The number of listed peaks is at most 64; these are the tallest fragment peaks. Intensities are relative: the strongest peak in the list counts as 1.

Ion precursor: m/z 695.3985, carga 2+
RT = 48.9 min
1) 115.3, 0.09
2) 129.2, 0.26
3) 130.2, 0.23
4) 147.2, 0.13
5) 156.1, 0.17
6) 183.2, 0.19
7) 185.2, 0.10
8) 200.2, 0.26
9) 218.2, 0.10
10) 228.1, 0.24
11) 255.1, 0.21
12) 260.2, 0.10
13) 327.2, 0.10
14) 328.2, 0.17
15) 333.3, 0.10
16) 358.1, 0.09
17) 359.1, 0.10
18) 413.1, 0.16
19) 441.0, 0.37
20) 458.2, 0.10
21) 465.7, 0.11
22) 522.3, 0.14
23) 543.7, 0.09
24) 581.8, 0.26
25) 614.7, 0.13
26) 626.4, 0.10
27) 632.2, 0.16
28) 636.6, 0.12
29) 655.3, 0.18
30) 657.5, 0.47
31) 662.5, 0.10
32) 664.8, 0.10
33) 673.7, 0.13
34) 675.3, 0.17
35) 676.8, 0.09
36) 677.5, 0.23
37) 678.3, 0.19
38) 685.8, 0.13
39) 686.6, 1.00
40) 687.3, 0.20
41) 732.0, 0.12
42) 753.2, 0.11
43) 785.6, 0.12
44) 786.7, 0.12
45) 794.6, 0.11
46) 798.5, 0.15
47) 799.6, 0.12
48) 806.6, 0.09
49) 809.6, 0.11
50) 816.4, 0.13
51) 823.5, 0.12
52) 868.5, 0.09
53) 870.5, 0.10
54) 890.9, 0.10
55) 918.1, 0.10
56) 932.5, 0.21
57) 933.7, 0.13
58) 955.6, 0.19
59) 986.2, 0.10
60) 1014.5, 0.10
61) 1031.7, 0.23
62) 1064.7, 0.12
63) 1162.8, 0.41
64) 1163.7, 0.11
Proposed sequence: QVMVFKPSNVLK (very high, 98%)
Elemental formula: C64H108N16O16S
Calculated monoisotopic mass: 1388.7850 Da
Precursor error: -1.8 ppm
Intensity explained: 36%
Bonds covered: 6 of 11
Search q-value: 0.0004
Organism: Methylorubrum extorquens
Peak assignments: 129.2: y1-H2O, 147.2: y1, 200.2: a2, 228.1: b2, 260.2: y2, 359.1: b3 or y3, 458.2: b4, 657.5: y6, 686.6: precursor-H2O++, 785.6: y7, 932.5: y8, 933.7: y8 iso1, 1031.7: y9 or b9, 1162.8: y10, 1163.7: y10 iso1

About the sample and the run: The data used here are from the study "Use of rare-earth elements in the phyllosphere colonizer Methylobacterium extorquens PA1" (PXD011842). The biological source of the sample is Methylorubrum extorquens PA1. The sample: strain: PA1; material: bacterial cells; setting: in planta (Arabidopsis thaliana phyllosphere). Digestion enzyme: trypsin. Measured on Orbitrap Fusion (HCD). Fragment tolerance: 0.5 m/z.